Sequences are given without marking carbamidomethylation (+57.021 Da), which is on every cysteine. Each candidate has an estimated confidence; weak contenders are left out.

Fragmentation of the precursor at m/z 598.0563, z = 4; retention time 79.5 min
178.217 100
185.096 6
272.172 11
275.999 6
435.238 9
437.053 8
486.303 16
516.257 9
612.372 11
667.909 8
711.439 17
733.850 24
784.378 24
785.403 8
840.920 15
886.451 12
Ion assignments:
* 272.172 = y2 +PR
* 435.238 = y3 +Y
* 516.257 = b5
* 886.451 = b8 +IQE
Proposed sequence: KGGSWIQEINVAEK(+114.04)NWYPR [55%]

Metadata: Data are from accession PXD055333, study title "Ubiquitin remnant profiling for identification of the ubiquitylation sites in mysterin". The sample is from Homo sapiens. Recorded for this sample: strain: HEK293T; material: cells; genotype: mysterin wild type overexpression; extract: K-ε-GG ubiquitin remnant peptide enrichment. Digestion enzyme: trypsin. Acquisition: HCD on Orbitrap Fusion Lumos.